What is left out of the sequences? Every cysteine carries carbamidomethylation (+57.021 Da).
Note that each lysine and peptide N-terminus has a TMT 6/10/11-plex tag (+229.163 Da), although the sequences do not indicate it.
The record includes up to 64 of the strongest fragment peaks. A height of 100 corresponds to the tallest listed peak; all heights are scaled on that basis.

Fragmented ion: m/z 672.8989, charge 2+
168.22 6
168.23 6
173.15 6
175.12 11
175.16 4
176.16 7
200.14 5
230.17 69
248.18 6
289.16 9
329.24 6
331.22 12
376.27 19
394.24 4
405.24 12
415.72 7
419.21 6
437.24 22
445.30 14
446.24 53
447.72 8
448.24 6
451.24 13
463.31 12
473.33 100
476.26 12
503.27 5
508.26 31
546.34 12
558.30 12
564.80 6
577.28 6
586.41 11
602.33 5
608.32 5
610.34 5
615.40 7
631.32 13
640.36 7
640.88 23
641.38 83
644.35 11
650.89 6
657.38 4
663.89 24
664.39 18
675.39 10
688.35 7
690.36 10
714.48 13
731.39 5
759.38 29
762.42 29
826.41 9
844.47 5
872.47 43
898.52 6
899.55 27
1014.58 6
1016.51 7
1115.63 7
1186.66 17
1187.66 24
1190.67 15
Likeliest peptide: TDGQGALPK
P(correct): 99%
Runners-up: none close
PTMs: only the fixed ones
Elemental formula: C53[13C]8H103N13[15N]2O18
Mass error: +1.3 ppm
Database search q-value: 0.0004
Precursor neutral mass: 1343.783 Da
Peptide ends: one end was not made by the enzyme
Order not shown by the fragments: none
Peak assignments: 230.17: whole tag; 331.22: b1; 376.27: y1; 446.24: b2; 473.33: y2; 503.27: b3; 586.41: y3; 631.32: b4; 663.89: prec-H2O++; 664.39: prec-NH3++; 688.35: b5; 714.48: y5; 731.39: a6; 759.38: b6; 844.47: a7; 872.47: b7; 899.55: y7; 1014.58: y8

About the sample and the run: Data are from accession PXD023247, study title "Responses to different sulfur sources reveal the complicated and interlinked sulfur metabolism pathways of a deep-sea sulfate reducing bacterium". The material is from Oceanidesulfovibrio marinus. Peptides were generated by digestion with trypsin. Peptides were fragmented with HCD and the spectra were recorded on Q Exactive Plus.